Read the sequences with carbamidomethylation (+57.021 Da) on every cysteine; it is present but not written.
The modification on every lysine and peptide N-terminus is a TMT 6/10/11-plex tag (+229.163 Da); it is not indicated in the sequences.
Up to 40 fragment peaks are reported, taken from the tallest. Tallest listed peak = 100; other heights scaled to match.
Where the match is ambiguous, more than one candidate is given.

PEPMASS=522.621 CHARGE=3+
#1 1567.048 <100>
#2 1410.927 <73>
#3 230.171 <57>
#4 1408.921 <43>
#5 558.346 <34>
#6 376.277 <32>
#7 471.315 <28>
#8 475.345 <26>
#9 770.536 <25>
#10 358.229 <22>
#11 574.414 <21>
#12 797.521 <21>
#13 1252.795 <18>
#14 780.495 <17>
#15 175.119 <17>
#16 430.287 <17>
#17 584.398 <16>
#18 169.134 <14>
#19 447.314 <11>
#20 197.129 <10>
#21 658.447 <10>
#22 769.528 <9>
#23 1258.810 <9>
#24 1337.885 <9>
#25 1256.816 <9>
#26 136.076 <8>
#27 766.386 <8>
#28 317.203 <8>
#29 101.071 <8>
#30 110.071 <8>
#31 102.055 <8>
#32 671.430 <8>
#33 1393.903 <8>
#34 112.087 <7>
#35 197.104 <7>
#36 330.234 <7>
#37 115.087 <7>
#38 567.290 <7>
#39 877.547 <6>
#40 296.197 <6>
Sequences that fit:
1. SLQLEAQTYQR (confidence 90%)
Mods: only the fixed ones | Formula: C65[13C]4H113N18[15N]O22 | Cleavages seen: 7 of 10 | Protein match: E3 ubiquitin-protein ligase ARIH2 (ARIH2, O95376) | Observed mass: 1564.841 Da
Peaks accounted for:
* 101.071 = imm(Q)
* 102.055 = imm(E)
* 112.087 = imm(R-NH3)
* 136.076 = imm(Y)
* 175.119 = y1
* 230.171 = cleaved tag
* 317.203 = b1
* 430.287 = b2
* 558.346 = b3
* 567.290 = y4
* 671.430 = b4
* 766.386 = y6

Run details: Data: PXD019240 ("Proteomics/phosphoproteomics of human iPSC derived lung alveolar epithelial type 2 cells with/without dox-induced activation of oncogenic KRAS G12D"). Origin (species): Homo sapiens. Sample details: strain: iPSC line with NKX2-1 GFP and SFTPC tdTomato reporters; material: iPSC-derived alveolar epithelial type 2 cells; genotype: doxycycline-inducible KRAS G12D in AAVS1; extract: whole proteome; tmt mix: doxycycline vs vehicle. Peptides were generated by digestion with trypsin. Source instrument: Q Exactive HF-X. The software merged each recognised isotope cluster into one peak at charge 1.